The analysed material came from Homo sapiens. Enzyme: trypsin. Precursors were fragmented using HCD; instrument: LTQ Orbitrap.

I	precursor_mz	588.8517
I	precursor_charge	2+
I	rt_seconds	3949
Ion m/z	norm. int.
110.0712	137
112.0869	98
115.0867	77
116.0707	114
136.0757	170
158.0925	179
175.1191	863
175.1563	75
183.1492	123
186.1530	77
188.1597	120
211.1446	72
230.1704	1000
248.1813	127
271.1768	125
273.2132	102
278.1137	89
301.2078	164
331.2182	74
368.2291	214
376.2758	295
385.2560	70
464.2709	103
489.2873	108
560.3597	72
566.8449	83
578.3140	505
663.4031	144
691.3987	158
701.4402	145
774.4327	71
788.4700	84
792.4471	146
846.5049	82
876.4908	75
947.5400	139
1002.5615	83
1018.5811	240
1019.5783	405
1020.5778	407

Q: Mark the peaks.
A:
230.1704: cleaved tag
175.1191: y1
578.3140: b3
368.2291: y3-NH3
158.0925: y1-NH3
136.0757: Imm-Y
301.2078: b1
691.3987: b4
792.4471: b5
663.4031: a4
271.1768: y2-NH3
464.2709: b2
273.2132: a1
112.0869: Imm-R-NH3
876.4908: y7
774.4327: b5-H2O
385.2560: y3

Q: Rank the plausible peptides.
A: (+229.16)-AYNITPLR, probability 99%

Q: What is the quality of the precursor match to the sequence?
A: With a calculated m/z of 588.8506, the error comes to +2.0 ppm.

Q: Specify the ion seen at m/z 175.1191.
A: The signal at m/z 175.1191 is annotated y1: the last residue (R), charge 1+.